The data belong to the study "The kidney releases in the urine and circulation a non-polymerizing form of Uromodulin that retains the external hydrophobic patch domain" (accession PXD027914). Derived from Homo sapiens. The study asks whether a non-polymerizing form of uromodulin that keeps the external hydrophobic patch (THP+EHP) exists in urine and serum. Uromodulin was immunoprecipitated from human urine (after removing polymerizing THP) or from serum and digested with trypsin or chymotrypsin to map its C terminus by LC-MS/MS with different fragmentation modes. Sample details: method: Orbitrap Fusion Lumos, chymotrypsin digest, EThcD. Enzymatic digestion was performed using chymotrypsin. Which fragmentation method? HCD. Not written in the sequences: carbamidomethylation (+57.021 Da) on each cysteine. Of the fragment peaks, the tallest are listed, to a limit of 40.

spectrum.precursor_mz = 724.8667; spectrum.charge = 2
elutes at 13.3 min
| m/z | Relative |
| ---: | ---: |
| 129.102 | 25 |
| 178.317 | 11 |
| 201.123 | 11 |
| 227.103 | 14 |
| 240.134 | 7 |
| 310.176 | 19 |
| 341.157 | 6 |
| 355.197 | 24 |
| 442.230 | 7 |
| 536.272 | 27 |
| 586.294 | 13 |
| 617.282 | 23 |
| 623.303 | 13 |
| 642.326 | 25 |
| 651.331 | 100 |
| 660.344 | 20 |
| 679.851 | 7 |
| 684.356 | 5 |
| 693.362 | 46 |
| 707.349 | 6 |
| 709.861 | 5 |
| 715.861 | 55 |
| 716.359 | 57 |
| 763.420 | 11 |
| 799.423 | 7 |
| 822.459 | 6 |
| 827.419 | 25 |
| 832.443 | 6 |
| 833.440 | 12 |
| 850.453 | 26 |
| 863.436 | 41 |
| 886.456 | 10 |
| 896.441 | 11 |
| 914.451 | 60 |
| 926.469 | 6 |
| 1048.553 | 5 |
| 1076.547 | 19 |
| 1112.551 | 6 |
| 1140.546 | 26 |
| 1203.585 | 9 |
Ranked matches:
  EVSNRPSGVSNRF, fairly high, 90%
Mods: none
Monoisotopic mass: 1447.7168 Da
Precursor mass error: +1.4 ppm
Bonds covered: 4 of 12
Protein match: Immunoglobulin lambda variable 2-14 (IGLV2-14, P01704)
Taxon: Homo sapiens
Observed mass: 1447.719 Da
Peak assignments: 716.359 (precursor-17(2+)), 715.861 (precursor-18(2+)), 863.436 (y8), 642.326 (b12(2+)), 660.344 (y12(2+)), 586.294 (b5), 201.123 (a2), 1203.585 (y11-17), 926.469 (b9)
Probable co-eluting peptide: M(+15.99)QRGQPLSPEKY (2+, m/z 725.36): 310.176 (y2), 536.272 (y4), 617.282 (b5), 623.303 (y5), 827.419 (b7), 833.440 (y7), 914.451 (b8), 1140.546 (b10)